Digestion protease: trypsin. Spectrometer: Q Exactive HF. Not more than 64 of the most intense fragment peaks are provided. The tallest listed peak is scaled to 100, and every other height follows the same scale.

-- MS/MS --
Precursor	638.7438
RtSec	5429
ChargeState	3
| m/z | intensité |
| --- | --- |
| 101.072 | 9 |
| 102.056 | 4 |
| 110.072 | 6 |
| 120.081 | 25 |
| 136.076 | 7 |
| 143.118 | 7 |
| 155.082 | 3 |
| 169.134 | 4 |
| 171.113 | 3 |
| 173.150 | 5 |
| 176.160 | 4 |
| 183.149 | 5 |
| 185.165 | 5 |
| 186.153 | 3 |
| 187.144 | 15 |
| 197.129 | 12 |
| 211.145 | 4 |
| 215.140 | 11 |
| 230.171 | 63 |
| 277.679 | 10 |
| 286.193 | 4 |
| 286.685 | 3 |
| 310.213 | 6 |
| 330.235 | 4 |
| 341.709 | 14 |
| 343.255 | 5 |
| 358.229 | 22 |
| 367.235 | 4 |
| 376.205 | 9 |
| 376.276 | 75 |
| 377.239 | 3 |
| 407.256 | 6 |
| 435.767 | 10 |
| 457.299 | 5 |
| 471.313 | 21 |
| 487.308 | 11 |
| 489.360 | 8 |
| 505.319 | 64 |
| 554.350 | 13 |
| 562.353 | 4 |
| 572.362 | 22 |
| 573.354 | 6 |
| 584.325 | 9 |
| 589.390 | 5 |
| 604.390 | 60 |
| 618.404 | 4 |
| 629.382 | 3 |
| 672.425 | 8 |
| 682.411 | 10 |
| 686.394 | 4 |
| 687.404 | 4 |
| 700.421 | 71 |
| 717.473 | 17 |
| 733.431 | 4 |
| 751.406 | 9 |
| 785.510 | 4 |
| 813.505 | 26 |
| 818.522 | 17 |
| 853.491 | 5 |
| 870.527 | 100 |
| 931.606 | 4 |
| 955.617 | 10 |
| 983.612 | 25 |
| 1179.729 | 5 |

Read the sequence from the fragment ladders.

The 3+ precursor ion, m/z 638.7438, has neutral mass 1913.210 Da.

y ions, from the C-terminus, starting at water plus a proton (19.018):
y1 376.276: +357.258 = K(+229.16)
y2 505.319: +129.043 = E
y3 604.390: +99.071 = V
y4 717.473: +113.083 = L/I
y5 818.522: +101.049 = T
y6 931.606: +113.084 = L/I
End of the y ladder to MH+: 982.61 = an unread stretch

b ions in order from the N-terminus, measured from a proton (1.007):
b1 358.229: +357.222 = Q with the terminal +229.16
b2 471.313: +113.084 = L/I
b3 572.362: +101.049 = T
b4 700.421: +128.059 = Q
b5 813.505: +113.084 = L/I
b6 870.527: +57.022 = G
b7 983.612: +113.085 = L/I

Spectrum assigned to [TMT6plex]-QLTQLGLLTLVEK[TMT6plex] (calc. 1913.197 Da). These steps cannot tell L from I.

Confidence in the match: almost certain
Fragment annotation: {"376.276": "y1", "505.319": "y2", "604.390": "y3", "717.473": "y4", "818.522": "y5", "931.606": "y6", "358.229": "b1", "471.313": "b2", "572.362": "b3", "700.421": "b4", "813.505": "b5", "870.527": "b6", "983.612": "b7", "487.308": "y2-H2O", "457.299": "y6-H2O²⁺", "554.350": "b3-H2O", "682.411": "b4-H2O", "1179.729": "b9-H2O", "330.235": "a1", "672.425": "a4", "785.510": "a5", "955.617": "a7", "143.118": "internal LG-CO", "171.113": "internal LG", "187.144": "internal LT-CO", "197.129": "internal LT-H2O", "215.140": "internal LT", "101.072": "immonium Q", "102.056": "immonium E", "230.171": "tag ion"}